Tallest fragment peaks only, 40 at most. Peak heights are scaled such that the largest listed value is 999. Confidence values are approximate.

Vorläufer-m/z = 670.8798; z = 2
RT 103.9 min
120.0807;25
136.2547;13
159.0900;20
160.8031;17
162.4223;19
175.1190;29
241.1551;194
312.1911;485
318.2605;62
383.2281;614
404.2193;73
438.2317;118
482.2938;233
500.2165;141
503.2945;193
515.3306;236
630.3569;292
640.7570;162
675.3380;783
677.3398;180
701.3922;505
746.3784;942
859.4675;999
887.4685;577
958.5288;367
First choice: [Formyl]-LVAAVLAGDVAGTR (highly likely)
Mods: formylation on the N-terminus
Formula: C58H101N17O19
Calculated mass: 1339.7460 Da
Precursor error: -0.7 ppm
Intensity explained: 67%
Backbone bonds with an ion: 9 of 13
From protein: Uncharacterized protein (CHLRE_09g417200v5, A8J538)
Neutral mass: 1339.745 Da
Matched peaks: y1 (175.12) | y4 (404.22) | y5 (503.29) | y7 (675.34) | y8 (746.38) | y9 (859.47) | y10 (958.53) | b2 (241.16) | b3 (312.19) | b4 (383.23) | b5 (482.29)

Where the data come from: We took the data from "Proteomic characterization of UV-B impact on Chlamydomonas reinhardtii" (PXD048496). Source species: Chlamydomonas reinhardtii. Proteins were cut into peptides with trypsin. Instrument = Q Exactive HF.